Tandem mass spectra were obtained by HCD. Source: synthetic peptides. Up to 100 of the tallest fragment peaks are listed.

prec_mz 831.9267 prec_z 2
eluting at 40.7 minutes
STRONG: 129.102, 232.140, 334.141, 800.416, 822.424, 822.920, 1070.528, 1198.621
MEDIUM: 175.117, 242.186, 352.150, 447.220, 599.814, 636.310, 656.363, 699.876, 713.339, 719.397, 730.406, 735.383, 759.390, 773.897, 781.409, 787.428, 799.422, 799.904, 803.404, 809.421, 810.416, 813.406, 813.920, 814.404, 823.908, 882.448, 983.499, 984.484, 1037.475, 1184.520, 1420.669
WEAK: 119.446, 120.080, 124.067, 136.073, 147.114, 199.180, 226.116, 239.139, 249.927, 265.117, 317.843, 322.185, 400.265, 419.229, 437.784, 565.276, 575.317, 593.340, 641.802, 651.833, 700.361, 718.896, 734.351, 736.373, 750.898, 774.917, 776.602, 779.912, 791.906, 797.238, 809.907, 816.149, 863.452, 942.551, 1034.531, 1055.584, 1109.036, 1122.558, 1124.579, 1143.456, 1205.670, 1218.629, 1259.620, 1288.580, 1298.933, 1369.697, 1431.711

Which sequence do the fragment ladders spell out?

Precursor neutral mass is 1661.839 Da (m/z 831.9267, charge state 2+).

With water plus a proton (19.018) as the starting point, the y ladder from the C-terminus reads:
y1 175.117: +156.099 = R
y2 232.140: +57.023 = G
y ion 565.276: +333.136 = a gap consistent with F + W
y ion 636.310: +71.034 = A
y ion 735.383: +99.073 = V
y ion 882.448: +147.065 = F
y ion 983.499: +101.051 = T
y ion 1070.528: +87.029 = S
y ion 1198.621: +128.093 = K
From the end of the y ladder to the whole peptide (MH+): 464.23 = residues left unassigned

b ladder, starting at 1.007 for a proton, read from the N-terminus:
b2 265.117: +264.110 = a gap consistent with T + Y
b3 352.150: +87.033 = S
b5 593.340: +241.190 = a gap consistent with K + L/I
b7 781.409: +188.069 = a gap consistent with G + M, or S + T
b ion 1431.711: +650.302 = residues left unassigned
From: last b ion; to: whole peptide (MH+ - H2O); difference: 213.12 = a gap consistent with G + R, or N + V

The complement of y 1198.621 lies 113.08 from b 352.150: L/I

Putting the steps together: {264.110}SLKSTFVA{333.136}GR. This is not a full sequence. Any L could be I.

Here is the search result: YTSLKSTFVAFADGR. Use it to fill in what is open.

- YT: calculated 264.111, observed 264.110
- FAD: calculated 333.132, observed 333.136
Calculated mass 1661.841 Da; observed 1661.839 Da.

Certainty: 0.99
Annotation: 822.920 is p-H2O^2, 1070.528 is y_10, 1198.621 is y_11, 232.140 is y_2, 334.141 is b_3-H2O, 983.499 is y_9, 735.383 is y_7, 699.876 is y_13^2, 882.448 is y_8, 636.310 is y_6, 599.814 is y_11^2, 175.117 is y_1, 656.363 is y_12^2, 447.220 is b_4-H2O, 781.409 is b_7, 352.150 is b_3, 242.186 is internal LK, 1431.711 is b_13, 565.276 is y_5, 419.229 is internal TFVA, 736.373 is b_14-NH3^2, 593.340 is b_5, 575.317 is b_5-H2O, 265.117 is b_2, 136.073 is Imm-Y, 120.080 is Imm-F